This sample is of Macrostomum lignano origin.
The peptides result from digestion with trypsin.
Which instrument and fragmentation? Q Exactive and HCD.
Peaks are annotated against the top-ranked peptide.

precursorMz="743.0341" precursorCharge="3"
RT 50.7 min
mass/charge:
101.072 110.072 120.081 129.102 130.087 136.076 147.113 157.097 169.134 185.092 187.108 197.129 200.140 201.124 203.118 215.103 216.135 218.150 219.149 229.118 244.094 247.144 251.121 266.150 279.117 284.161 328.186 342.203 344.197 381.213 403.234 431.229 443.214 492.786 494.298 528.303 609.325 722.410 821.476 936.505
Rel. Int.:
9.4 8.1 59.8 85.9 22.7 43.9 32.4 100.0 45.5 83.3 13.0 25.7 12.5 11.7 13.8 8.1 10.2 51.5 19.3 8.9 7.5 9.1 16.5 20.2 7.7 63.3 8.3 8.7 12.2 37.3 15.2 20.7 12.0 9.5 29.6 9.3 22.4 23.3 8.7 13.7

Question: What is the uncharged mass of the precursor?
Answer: Computed: 2226.080 Da. Method: (m/z − 1.00728) × 3.

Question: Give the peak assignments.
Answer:
- y1 +K, 147.113
- y2 +A, 218.150
- y3 +Y, 381.213
- y4 +L, 494.298
- y5 +D, 609.325
- y6 +I, 722.410
- y7 +V, 821.476
- y8 +D, 936.505
- b2 +SP, 185.092
- b3 +V, 284.161
- b4 +F, 431.229
- y1-H2O, 129.102
- y1-NH3, 130.087
- y2-H2O, 200.140
- y2-NH3, 201.124
- b3-H2O, 266.150
- a2, 157.097
- a4, 403.234
- PV-CO internal, 169.134
- DV-CO internal, 187.108
- PV internal, 197.129
- DV internal, 215.103
- SK internal, 216.135
- VF-CO internal, 219.149
- ID internal, 229.118
- QD internal, 244.094
- VF internal, 247.144
- FM-CO internal, 251.121
- FM internal, 279.117
- DVI internal, 328.186
- IDL internal, 342.203
- PVF internal, 344.197
- DVID internal, 443.214
- imm Q, 101.072
- imm F, 120.081
- imm Y, 136.076

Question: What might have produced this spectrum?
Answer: SPVFMGSKDDVQDVIDLYAK 99%